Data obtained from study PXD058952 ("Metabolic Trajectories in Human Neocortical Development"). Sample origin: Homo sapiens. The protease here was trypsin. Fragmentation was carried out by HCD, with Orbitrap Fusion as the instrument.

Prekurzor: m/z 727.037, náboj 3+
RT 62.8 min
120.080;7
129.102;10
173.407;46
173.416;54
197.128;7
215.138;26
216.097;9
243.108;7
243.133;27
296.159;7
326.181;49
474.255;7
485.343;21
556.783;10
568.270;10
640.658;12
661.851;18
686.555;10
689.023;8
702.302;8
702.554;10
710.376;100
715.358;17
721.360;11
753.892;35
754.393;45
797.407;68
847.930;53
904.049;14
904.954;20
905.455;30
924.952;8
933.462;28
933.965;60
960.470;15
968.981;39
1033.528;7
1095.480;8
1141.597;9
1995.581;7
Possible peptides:
1) ELAGNTSSPPLSPGRPSPMQR - firm
Mods: none | Molecular formula: C91H151N29O31S | Bond coverage: 10 of 20 | From protein: BCL11 transcription factor A (BCL11A, Q9H165) | Organism: Homo sapiens | Measured neutral mass: 2178.089 Da | Order not shown by the fragments: E1-L2, P10-L11, S12-R15, P16-R21
Explained peaks:
y6	715.358
y10^2+	556.783
y12^2+	661.851
y13^2+	710.376
y14^2+	753.892
y15^2+	797.407
y16^2+	847.930
y17^2+	904.954
y18^2+	933.462
y19^2+	968.981
b2	243.133
y18-NH3^2+	924.952
y19-NH3^2+	960.470
b3-H2O	296.159
b6-H2O	568.270
a2	215.138
p-NH3^3+	721.360
int. NT	216.097
int. AGN	243.108
y14^2+ isotope	754.393
y17^2+ isotope	905.455
y18^2+ isotope	933.965